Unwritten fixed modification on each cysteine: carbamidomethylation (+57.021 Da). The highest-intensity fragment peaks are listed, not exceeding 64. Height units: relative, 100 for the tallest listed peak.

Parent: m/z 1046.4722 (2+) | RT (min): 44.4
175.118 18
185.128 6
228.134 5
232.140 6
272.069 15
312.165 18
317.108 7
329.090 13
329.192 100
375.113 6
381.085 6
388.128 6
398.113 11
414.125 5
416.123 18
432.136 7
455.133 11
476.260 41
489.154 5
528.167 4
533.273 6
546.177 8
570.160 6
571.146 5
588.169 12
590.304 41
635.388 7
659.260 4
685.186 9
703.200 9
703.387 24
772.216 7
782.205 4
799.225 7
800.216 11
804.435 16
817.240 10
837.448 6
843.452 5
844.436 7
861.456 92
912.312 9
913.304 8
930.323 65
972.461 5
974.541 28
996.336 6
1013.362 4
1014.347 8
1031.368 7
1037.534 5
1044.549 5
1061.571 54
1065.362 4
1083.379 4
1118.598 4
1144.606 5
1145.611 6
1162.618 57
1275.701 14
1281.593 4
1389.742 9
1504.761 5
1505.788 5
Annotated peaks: 175.118 y1, 228.134 int NL, 232.140 y2, 272.069 b2, 312.165 y3-NH3, 317.108 int GSGD, 329.090 b3, 329.192 y3, 375.113 int SGDD, 388.128 a4, 398.113 b4-H2O, 416.123 b4, 455.133 b5-H2O, 476.260 y4, 570.160 b6-H2O, 571.146 b6-NH3, 588.169 b6, 590.304 y5, 685.186 b7-H2O, 703.200 b7, 703.387 y6, 799.225 b8-H2O, 800.216 b8-NH3, 804.435 y7, 817.240 b8, 843.452 y8-H2O, 844.436 y8-NH3, 861.456 y8, 912.312 b9-H2O, 913.304 b9-NH3, 930.323 b9, 974.541 y9, 1013.362 b10-H2O, 1014.347 b10-NH3, 1031.368 b10, 1044.549 y10-NH3, 1061.571 y10, 1144.606 y11-H2O, 1145.611 y11-H2O M+1, 1162.618 y11, 1275.701 y12, 1389.742 y13, 1504.761 y14
Top candidate: CQ(-17.03)GSGDDNLTSLGTLNFPGR
ID confidence: 75%
Runners-up: n/a

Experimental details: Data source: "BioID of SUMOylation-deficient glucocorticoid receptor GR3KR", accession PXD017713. The sample comes from Homo sapiens. Recorded for this sample: strain: Flp-In 293 T-REx; material: cells; genotype: BirA*-GR3KR SUMOylation-deficient glucocorticoid receptor (K277,293,703R), tetracycline-inducible; treatment: dexamethasone; time: 6 h; extract: Strep-Tactin biotin pull-down. enzyme=trypsin. Instrument: LTQ Orbitrap Elite, HCD.